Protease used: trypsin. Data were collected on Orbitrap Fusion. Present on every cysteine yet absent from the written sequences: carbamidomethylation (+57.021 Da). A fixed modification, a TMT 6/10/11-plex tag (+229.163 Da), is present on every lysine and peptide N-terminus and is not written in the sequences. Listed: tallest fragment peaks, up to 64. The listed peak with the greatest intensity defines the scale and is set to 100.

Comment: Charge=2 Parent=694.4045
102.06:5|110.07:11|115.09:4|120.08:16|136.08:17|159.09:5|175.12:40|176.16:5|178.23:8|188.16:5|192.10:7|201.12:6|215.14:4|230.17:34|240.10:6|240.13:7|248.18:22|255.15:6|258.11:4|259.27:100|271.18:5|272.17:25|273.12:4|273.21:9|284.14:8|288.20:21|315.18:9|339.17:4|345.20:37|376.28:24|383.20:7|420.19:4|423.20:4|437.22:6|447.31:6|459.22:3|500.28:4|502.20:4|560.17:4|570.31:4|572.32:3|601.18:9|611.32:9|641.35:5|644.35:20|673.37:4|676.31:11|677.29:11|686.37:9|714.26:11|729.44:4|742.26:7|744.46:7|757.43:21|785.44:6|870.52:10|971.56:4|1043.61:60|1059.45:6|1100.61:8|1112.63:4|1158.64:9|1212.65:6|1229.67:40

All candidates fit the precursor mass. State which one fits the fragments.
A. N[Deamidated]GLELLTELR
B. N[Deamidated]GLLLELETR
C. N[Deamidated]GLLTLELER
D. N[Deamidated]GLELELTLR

A = N[Deamidated]GLELLTELR. Counting the matched b and y ions gives 10 for A, 5 for B, 5 for C and 8 for D.

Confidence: 0.99
Identified fragments:
- immonium E, 102.06
- y1, 175.12
- intact tag, 230.17
- y2-NH3, 271.18
- y2, 288.20
- b1, 345.20
- y4-H2O, 500.28
- b4, 644.35
- a5, 729.44
- y6, 744.46
- b5, 757.43
- b6, 870.52
- b7, 971.56
- y9, 1043.61
- b8, 1100.61